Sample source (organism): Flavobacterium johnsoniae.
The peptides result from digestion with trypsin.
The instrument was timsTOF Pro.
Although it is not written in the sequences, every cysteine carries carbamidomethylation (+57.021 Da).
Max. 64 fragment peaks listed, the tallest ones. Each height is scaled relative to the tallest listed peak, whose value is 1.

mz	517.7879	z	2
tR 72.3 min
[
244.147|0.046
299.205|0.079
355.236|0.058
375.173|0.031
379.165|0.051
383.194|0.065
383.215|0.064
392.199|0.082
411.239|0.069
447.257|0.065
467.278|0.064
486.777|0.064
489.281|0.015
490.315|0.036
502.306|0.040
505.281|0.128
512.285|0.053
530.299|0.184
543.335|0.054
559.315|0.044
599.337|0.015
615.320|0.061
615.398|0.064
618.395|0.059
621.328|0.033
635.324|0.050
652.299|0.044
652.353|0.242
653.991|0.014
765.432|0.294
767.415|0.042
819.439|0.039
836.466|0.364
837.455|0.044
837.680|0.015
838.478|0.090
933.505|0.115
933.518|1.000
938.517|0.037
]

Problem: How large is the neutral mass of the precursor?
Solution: By the relation M = (m/z − 1.00728) × 2, M is 1033.561 Da.

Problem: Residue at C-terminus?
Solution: Residue: lysine (K).

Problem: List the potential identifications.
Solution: {"TPALFINMK": 0.99}

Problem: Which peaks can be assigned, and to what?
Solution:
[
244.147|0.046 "?"
299.205|0.079 "?"
355.236|0.058 "?"
375.173|0.031 "y3-NH3"
379.165|0.051 "?"
383.194|0.065 "?"
383.215|0.064 "y6 2+"
392.199|0.082 "y3"
411.239|0.069 "?"
447.257|0.065 "?"
467.278|0.064 "?"
486.777|0.064 "?"
489.281|0.015 "?"
490.315|0.036 "?"
502.306|0.040 "a5"
505.281|0.128 "y4"
512.285|0.053 "b5-H2O"
530.299|0.184 "b5"
543.335|0.054 "?"
559.315|0.044 "?"
599.337|0.015 "?"
615.320|0.061 "?"
615.398|0.064 "?"
618.395|0.059 "?"
621.328|0.033 "?"
635.324|0.050 "y5-NH3"
652.299|0.044 "?"
652.353|0.242 "y5"
653.991|0.014 "?"
765.432|0.294 "y6"
767.415|0.042 "?"
819.439|0.039 "y7-NH3"
836.466|0.364 "y7"
837.455|0.044 "?"
837.680|0.015 "?"
838.478|0.090 "?"
933.505|0.115 "?"
933.518|1.000 "y8"
938.517|0.037 "?"
]

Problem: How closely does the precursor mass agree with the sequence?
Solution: Against the calculated m/z of 517.7888, the error is -1.7 ppm.

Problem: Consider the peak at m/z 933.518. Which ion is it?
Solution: The ion y8 gives the peak at m/z 933.518; it corresponds to the last 8 residues (PALFINMK), charge 1+.

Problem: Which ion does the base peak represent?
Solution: The ion at m/z 933.518 is y8, corresponding to the last 8 residues (PALFINMK), charge 1+.